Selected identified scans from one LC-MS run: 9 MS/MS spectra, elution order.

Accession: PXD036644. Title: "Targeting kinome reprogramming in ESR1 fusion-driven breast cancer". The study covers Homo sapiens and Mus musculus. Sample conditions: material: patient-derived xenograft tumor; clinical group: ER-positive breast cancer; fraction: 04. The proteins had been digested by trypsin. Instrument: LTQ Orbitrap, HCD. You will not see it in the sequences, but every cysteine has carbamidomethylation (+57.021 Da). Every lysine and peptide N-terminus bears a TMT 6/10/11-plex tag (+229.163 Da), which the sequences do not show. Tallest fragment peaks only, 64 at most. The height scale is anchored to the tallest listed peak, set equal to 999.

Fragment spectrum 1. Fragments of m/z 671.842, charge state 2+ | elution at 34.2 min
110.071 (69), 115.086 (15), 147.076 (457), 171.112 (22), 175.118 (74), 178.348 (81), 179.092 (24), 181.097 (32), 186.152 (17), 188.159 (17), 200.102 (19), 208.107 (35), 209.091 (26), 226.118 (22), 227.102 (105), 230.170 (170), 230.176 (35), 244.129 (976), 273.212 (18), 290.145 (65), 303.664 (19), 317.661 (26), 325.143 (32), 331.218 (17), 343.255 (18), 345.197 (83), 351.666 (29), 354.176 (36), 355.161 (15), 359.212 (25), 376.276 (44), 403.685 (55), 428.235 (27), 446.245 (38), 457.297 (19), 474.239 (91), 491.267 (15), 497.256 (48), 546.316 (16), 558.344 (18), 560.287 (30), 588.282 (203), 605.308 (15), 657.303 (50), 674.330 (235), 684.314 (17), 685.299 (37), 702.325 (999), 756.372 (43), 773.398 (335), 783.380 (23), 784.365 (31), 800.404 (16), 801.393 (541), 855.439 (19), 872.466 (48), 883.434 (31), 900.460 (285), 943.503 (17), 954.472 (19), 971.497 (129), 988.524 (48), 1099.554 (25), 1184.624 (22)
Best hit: DENNVVAQPQ, probability 0.99
Explained peaks: 147.076 y1 | 171.112 internal VA | 200.102 internal AQ | 226.118 y2-H2O | 227.102 y2-NH3 | 230.170 whole tag | 244.129 y2 | 345.197 b1 | 354.176 y3-H2O | 355.161 y3-NH3 | 446.245 a2 | 474.239 b2 | 560.287 a3 | 588.282 b3 | 674.330 a4 | 684.314 b4-H2O | 685.299 b4-NH3 | 702.325 b4 | 773.398 a5 | 783.380 b5-H2O | 784.365 b5-NH3 | 801.393 b5 | 872.466 a6 | 883.434 b6-NH3 | 900.460 b6 | 943.503 a7 | 954.472 b7-NH3 | 971.497 b7 | 1099.554 b8

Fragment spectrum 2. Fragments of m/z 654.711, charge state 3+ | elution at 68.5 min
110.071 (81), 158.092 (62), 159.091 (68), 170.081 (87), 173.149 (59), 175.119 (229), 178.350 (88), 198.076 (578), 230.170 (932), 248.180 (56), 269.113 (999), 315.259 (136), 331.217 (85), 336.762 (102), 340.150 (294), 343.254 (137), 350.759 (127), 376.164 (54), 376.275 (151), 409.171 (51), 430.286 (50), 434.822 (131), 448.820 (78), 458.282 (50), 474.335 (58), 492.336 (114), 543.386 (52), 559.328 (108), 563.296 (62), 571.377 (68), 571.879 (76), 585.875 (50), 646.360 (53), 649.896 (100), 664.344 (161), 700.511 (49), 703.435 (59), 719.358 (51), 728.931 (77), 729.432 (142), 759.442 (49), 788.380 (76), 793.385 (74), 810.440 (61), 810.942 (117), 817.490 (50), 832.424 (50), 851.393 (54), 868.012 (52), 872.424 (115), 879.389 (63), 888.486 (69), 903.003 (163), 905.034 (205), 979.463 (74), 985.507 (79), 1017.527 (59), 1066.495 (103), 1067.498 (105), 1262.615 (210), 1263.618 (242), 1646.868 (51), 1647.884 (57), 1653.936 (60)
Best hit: IKPVSWETGISMR, probability 0.99
Explained peaks: 158.092 y1-NH3 | 159.091 Imm-W | 175.119 y1 | 230.170 whole tag | 315.259 a1 | 343.254 b1 | 350.759 b2++ | 376.164 y3-NH3 | 448.820 b4++ | 492.336 b5++ | 563.296 y5 | 649.896 b7++ | 664.344 y6 | 700.511 b2 | 728.931 b9++ | 793.385 y7 | 810.440 y12++ | 810.942 y12++ 13C | 979.463 y8 | 1066.495 y9 | 1067.498 y9 13C | 1262.615 y11 | 1263.618 y11 13C
Apparently also in the isolation window: TVESLEETLKK/3 at m/z 655.40, with 376.275 y1 | 430.286 b2 | 559.328 b3 | 646.360 b4 | 759.442 b5 | 888.486 b6 | 1017.527 b7

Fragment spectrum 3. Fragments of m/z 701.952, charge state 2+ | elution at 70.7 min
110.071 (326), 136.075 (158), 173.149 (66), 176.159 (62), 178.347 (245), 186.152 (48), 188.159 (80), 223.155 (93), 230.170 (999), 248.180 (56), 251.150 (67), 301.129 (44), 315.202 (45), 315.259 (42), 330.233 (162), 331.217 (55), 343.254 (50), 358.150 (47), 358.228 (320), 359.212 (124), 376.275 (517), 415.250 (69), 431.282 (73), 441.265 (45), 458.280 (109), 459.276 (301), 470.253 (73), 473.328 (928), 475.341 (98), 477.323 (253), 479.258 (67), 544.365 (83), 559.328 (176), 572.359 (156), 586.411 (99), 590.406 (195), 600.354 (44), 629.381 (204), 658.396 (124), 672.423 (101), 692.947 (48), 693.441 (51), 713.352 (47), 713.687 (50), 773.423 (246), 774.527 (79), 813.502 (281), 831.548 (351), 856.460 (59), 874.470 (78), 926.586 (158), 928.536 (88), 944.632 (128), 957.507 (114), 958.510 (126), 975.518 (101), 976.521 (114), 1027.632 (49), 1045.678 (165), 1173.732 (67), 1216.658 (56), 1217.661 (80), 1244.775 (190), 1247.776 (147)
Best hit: QTIGALLTK, probability 0.99
Explained peaks: 230.170 whole tag | 330.233 a1 | 358.228 b1 | 376.275 y1 | 431.282 a2 | 441.265 b2-H2O | 459.276 b2 | 477.323 y2 | 544.365 a3 | 572.359 b3 | 590.406 y3 | 629.381 b4 | 692.947 precursor-H2O++ | 693.441 precursor-NH3++ | 774.527 y5 | 813.502 b6 | 831.548 y6 | 926.586 b7 | 944.632 y7 | 1027.632 b8 | 1045.678 y8

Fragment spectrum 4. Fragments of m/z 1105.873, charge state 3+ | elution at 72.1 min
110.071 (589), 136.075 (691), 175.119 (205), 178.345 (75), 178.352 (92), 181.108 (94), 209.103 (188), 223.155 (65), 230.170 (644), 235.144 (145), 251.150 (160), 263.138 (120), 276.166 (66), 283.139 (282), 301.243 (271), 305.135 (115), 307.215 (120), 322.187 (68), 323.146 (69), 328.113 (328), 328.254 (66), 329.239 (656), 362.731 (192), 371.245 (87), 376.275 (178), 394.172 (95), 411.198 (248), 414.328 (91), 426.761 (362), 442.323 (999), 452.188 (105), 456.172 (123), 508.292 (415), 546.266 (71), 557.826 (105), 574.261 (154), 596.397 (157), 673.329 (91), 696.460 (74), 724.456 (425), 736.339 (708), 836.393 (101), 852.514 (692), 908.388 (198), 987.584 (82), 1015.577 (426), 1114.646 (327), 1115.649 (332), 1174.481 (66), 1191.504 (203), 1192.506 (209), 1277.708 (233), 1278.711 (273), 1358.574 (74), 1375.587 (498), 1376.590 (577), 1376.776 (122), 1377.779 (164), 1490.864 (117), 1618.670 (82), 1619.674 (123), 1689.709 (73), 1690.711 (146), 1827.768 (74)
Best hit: VLPGQQYVYVLHANEPSPGEGDSNCVTR, probability 0.99
Explained peaks: 110.071 Imm-H | 136.075 Imm-Y | 175.119 y1 | 181.108 internal HA-CO | 209.103 internal HA | 223.155 internal LH-CO | 230.170 whole tag | 235.144 internal YV-CO | 251.150 internal LH | 263.138 internal YV | 276.166 y2 | 283.139 internal PGQ | 301.243 a1 | 322.187 internal LHA | 323.146 internal HAN | 329.239 b1 | 411.198 internal PGQQ | 414.328 a2 | 442.323 b2 | 452.188 internal HANE | 456.172 internal PGEGD | 574.261 internal PGQQY | 596.397 b4 | 673.329 internal PGQQYV | 696.460 a5 | 724.456 b5 | 736.339 y6 | 852.514 b6 | 908.388 y8 | 987.584 a7 | 1015.577 b7 | 1114.646 b8 | 1115.649 b8 13C | 1174.481 y11-NH3 | 1191.504 y11 | 1192.506 y11 13C | 1277.708 b9 | 1278.711 b9 13C | 1358.574 y13-NH3 | 1375.587 y13 | 1376.590 y13 13C | 1376.776 b10 | 1377.779 b10 13C | 1618.670 y15 | 1619.674 y15 13C | 1689.709 y16 | 1690.711 y16 13C

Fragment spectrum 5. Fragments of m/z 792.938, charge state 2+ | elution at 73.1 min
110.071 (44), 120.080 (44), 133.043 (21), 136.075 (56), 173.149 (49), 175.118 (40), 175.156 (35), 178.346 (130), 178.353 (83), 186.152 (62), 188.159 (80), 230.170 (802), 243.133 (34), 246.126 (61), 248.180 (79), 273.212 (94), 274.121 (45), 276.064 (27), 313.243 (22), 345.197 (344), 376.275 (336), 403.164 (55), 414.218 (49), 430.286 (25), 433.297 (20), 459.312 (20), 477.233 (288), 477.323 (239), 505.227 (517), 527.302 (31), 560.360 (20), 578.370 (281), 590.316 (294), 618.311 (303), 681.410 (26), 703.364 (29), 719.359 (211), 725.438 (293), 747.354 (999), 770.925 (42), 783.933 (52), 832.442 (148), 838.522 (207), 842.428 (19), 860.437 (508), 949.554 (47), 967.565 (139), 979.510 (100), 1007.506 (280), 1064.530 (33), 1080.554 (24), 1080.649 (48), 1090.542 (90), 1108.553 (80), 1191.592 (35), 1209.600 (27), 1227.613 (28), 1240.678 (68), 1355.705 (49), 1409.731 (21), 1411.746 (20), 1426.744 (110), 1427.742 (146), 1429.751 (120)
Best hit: DCIELFTTK, probability 0.99
Explained peaks: 120.080 Imm-F | 133.043 Imm-C(cam) | 230.170 whole tag | 243.133 internal IE | 246.126 internal CI-CO | 274.121 internal CI | 345.197 b1 | 376.275 y1 | 403.164 internal CIE | 459.312 y2-H2O | 477.233 a2 | 477.323 y2 | 505.227 b2 | 560.360 y3-H2O | 578.370 y3 | 590.316 a3 | 618.311 b3 | 719.359 a4 | 725.438 y4 | 747.354 b4 | 783.933 precursor-H2O++ | 832.442 a5 | 838.522 y5 | 842.428 b5-H2O | 860.437 b5 | 949.554 y6-H2O | 967.565 y6 | 979.510 a6 | 1007.506 b6 | 1080.554 a7 | 1080.649 y7 | 1090.542 b7-H2O | 1108.553 b7 | 1191.592 b8-H2O | 1209.600 b8 | 1240.678 y8

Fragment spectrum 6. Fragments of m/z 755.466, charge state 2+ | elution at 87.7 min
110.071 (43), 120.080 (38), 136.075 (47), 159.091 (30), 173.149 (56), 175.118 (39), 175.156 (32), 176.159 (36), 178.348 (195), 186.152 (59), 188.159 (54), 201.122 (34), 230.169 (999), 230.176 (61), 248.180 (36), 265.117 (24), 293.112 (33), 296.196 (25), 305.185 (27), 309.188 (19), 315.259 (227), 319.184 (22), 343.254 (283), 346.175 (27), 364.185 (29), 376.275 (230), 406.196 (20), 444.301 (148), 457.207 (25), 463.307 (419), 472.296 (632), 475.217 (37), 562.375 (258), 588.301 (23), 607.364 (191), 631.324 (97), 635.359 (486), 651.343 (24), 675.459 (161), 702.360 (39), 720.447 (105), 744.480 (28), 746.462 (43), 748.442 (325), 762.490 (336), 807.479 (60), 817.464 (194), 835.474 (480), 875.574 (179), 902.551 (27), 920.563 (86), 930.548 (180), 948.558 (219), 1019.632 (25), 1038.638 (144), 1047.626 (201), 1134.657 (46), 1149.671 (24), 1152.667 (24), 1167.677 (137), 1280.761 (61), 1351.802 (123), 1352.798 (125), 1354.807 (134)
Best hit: LEYLSLVSK, probability 0.99
Explained peaks: 136.075 Imm-Y | 201.122 internal LS | 230.169 whole tag | 265.117 internal EY-CO | 293.112 internal EY | 315.259 a1 | 343.254 b1 | 346.175 internal YLS-H2O | 364.185 internal YLS | 376.275 y1 | 406.196 internal EYL | 444.301 a2 | 463.307 y2 | 472.296 b2 | 562.375 y3 | 607.364 a3 | 635.359 b3 | 675.459 y4 | 720.447 a4 | 744.480 y5-H2O | 746.462 precursor-H2O++ | 748.442 b4 | 762.490 y5 | 807.479 a5 | 817.464 b5-H2O | 835.474 b5 | 875.574 y6 | 920.563 a6 | 930.548 b6-H2O | 948.558 b6 | 1019.632 a7 | 1038.638 y7 | 1047.626 b7 | 1134.657 b8 | 1149.671 y8-H2O | 1167.677 y8

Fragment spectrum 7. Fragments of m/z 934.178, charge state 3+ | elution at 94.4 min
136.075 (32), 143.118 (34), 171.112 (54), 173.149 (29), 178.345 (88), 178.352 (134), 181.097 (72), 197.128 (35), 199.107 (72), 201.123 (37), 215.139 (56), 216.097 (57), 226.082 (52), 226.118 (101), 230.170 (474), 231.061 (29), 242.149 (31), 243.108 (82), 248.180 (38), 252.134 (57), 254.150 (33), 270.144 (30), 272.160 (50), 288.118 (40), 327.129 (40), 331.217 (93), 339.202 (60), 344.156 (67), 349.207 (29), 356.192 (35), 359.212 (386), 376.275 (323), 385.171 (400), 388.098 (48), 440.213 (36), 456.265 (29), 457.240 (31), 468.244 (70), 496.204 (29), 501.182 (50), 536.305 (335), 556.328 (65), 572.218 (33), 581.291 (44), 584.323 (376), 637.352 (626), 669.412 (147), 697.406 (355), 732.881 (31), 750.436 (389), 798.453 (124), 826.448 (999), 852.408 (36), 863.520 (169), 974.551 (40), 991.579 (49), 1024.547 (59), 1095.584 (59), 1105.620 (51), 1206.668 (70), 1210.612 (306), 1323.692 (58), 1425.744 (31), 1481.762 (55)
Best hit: EPQIEPTADLTGITNQLITCK, probability 0.99
Explained peaks: 143.118 internal GI-CO | 171.112 internal GI | 181.097 internal PT-H2O | 197.128 internal LT-H2O | 199.107 internal PT | 215.139 internal LT | 216.097 internal TN | 226.118 internal PQ | 230.170 whole tag | 242.149 internal QI | 243.108 internal NQ | 252.134 internal PTA-H2O | 254.150 internal LTG-H2O | 270.144 internal PTA | 272.160 internal LTG | 288.118 internal TAD | 331.217 a1 | 339.202 internal PQI | 344.156 internal TNQ | 356.192 internal NQL | 359.212 b1 | 376.275 y1 | 385.171 internal PTAD | 456.265 b2 | 457.240 internal ITNQ | 468.244 internal PQIE | 536.305 y2 | 556.328 a3 | 584.323 b3 | 637.352 y3 | 669.412 a4 | 697.406 b4 | 750.436 y4 | 798.453 a5 | 826.448 b5 | 863.520 y5 | 974.551 y6-NH3 | 991.579 y6 | 1024.547 b7 | 1095.584 b8 | 1105.620 y7 | 1206.668 y8 | 1210.612 b9 | 1323.692 b10 | 1481.762 b12

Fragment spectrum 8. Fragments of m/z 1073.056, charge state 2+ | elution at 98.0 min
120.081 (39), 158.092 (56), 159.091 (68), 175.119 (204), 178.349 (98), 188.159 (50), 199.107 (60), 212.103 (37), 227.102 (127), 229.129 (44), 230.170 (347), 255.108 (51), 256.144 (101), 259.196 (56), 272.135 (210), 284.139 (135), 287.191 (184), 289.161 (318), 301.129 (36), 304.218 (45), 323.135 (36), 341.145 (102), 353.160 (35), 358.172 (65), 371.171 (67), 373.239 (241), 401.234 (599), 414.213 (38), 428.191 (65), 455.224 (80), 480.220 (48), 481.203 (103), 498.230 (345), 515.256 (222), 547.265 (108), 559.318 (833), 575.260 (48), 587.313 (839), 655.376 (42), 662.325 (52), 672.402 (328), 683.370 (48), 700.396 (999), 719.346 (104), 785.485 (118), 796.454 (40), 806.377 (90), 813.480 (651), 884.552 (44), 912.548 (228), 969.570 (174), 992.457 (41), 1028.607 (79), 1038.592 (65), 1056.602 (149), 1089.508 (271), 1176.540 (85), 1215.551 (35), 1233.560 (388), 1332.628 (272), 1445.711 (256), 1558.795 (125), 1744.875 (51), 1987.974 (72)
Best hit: GNWLLVGSPWSGFPENR, probability 0.99
Explained peaks: 120.081 Imm-F | 158.092 y1-NH3 | 159.091 Imm-W | 175.119 y1 | 199.107 internal PE-CO | 227.102 internal PE | 230.170 whole tag | 256.144 internal PW-CO | 259.196 a1 | 272.135 y2-NH3 | 284.139 internal PW | 287.191 b1 | 289.161 y2 | 301.129 internal NW | 323.135 internal PEN-H2O | 341.145 internal PEN | 353.160 internal SPW-H2O | 371.171 internal SPW | 373.239 a2 | 401.234 b2 | 414.213 internal NWL | 428.191 internal GSPW | 498.230 y4-NH3 | 515.256 y4 | 559.318 a3 | 575.260 internal PWSGF | 587.313 b3 | 662.325 y5 | 672.402 a4 | 683.370 b4-NH3 | 700.396 b4 | 719.346 y6 | 785.485 a5 | 796.454 b5-NH3 | 806.377 y7 | 813.480 b5 | 884.552 a6 | 912.548 b6 | 969.570 b7 | 992.457 y8 | 1028.607 a8 | 1038.592 b8-H2O | 1056.602 b8 | 1089.508 y9 | 1176.540 y10 | 1215.551 y11-H2O | 1233.560 y11 | 1332.628 y12 | 1445.711 y13 | 1558.795 y14 | 1744.875 y15

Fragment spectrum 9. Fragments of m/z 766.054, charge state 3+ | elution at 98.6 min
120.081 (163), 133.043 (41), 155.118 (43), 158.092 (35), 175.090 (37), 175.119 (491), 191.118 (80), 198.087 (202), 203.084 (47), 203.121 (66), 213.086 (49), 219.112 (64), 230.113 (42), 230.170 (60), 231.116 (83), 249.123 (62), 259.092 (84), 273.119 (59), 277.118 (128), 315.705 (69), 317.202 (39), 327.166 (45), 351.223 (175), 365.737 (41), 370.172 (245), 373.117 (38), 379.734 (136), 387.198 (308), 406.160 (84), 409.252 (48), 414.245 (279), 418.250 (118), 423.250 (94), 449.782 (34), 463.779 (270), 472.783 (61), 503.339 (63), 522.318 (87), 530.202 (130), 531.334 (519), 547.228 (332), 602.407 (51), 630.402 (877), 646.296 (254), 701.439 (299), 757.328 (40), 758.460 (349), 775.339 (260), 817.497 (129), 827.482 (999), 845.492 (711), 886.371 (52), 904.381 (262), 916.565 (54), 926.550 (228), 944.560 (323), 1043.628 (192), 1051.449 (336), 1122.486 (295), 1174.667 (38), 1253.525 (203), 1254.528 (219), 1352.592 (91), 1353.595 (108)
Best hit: STLVAGSVVMAFEEVCPDR, probability 0.99
Explained peaks: 120.081 Imm-F | 133.043 Imm-C(cam) | 158.092 y1-NH3 | 175.090 internal MA-CO | 175.119 y1 | 191.118 internal AF-CO | 203.084 internal MA | 203.121 internal VM-CO | 213.086 internal PD | 219.112 internal AF | 230.170 whole tag | 231.116 internal VM | 249.123 internal FE-CO | 259.092 internal EE | 273.119 y2-NH3 | 277.118 internal FE | 317.202 b1 | 370.172 y3-NH3 | 373.117 internal CPD | 387.198 y3 | 406.160 internal FEE | 418.250 b2 | 503.339 a3 | 530.202 y4-NH3 | 531.334 b3 | 547.228 y4 | 602.407 a4 | 630.402 b4 | 646.296 y5 | 701.439 b5 | 757.328 y6-H2O | 758.460 b6 | 775.339 y6 | 817.497 a7 | 827.482 b7-H2O | 845.492 b7 | 886.371 y7-H2O | 904.381 y7 | 916.565 a8 | 926.550 b8-H2O | 944.560 b8 | 1043.628 b9 | 1051.449 y8 | 1122.486 y9 | 1174.667 b10 | 1253.525 y10 | 1254.528 y10 13C | 1352.592 y11 | 1353.595 y11 13C